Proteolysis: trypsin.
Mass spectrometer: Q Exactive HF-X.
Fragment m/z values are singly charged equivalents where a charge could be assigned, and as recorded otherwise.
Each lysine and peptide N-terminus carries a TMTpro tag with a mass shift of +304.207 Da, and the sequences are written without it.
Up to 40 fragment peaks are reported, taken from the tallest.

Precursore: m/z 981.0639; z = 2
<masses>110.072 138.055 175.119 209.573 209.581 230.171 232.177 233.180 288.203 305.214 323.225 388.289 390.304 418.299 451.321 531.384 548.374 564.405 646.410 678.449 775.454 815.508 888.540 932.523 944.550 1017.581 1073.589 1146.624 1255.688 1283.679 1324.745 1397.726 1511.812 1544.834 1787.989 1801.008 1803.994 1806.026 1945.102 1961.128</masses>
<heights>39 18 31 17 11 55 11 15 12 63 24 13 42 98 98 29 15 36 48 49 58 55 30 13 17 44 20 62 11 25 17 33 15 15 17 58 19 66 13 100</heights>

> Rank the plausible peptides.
{"ILDEIEEHNIK": "almost certain"}

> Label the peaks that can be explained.
y1 at 451.321; y2 at 564.405; y3 at 678.449; y4 at 815.508; y5 at 944.550; y6 at 1073.589; b1 at 418.299; b2 at 531.384; b3 at 646.410; b4 at 775.454; b5 at 888.540; b6 at 1017.581; b7 at 1146.624; b8 at 1283.679; b9 at 1397.726; a1 at 390.304; a8 at 1255.688; p at 1961.128; immonium H at 110.072; tag ion at 305.214

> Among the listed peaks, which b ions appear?
b1, b2, b3, b4, b5, b6, b7, b8 and b9.

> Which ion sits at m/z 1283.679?
The peak at m/z 1283.679 is assigned to b8, which represents the first 8 residues (ILDEIEEH), charge 1+.

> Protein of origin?
Septin-2 (SEPTIN2, Q15019), residues 199 to 209.

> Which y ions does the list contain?
y1, y2, y3, y4, y5 and y6.